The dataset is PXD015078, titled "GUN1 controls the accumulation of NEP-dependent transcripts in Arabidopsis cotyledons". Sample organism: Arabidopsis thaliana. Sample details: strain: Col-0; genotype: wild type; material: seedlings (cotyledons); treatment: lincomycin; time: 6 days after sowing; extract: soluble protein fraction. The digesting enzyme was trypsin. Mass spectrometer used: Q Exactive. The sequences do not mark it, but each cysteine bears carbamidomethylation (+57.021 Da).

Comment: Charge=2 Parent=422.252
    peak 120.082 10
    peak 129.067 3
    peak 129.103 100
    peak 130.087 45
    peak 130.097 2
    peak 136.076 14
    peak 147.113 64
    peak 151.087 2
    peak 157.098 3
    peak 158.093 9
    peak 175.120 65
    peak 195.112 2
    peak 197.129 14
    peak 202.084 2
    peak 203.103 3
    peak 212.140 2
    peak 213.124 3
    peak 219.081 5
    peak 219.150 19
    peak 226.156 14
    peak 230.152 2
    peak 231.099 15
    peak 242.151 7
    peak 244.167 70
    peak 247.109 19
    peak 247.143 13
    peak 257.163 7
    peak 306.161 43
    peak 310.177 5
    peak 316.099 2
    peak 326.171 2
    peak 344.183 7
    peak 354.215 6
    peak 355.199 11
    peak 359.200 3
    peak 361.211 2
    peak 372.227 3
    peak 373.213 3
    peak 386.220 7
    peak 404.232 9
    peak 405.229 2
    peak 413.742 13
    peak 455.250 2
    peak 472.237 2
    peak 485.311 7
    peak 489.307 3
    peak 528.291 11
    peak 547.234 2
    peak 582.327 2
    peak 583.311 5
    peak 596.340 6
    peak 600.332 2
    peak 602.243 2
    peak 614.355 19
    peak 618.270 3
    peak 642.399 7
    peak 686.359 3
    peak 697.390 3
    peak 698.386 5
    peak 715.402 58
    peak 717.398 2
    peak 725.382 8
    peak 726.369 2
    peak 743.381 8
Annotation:
ion	m/z
y(1)+	147.113
y(2)+	244.167
y(3)+	372.227
y(4)+	485.311
y(5)+	614.355
y(6)+	715.402
b(2)+	230.152
b(3)+	359.200
b(5)+	600.332
b(6)+	697.390
y(1)-H2O+	129.103
y(1)-NH3+	130.087
y(2)-H2O+	226.156
y(3)-H2O+	354.215
y(3)-NH3+	355.199
y(5)-H2O+	596.340
b(2)-H2O+	212.140
b(2)-NH3+	213.124
b(4)-NH3+	455.250
b(5)-H2O+	582.327
b(5)-NH3+	583.311
p-NH3++	413.742
int TE-CO	203.103
int TE	231.099
int LQ	242.151
int TEL-H2O	326.171
int TEL	344.183
Suggested sequence: KTELQPK (very high, 99%)
Formula: C37H66N10O12
Intensity explained: 60%
Cleavages seen: 6 of 6
Order taken from the database: none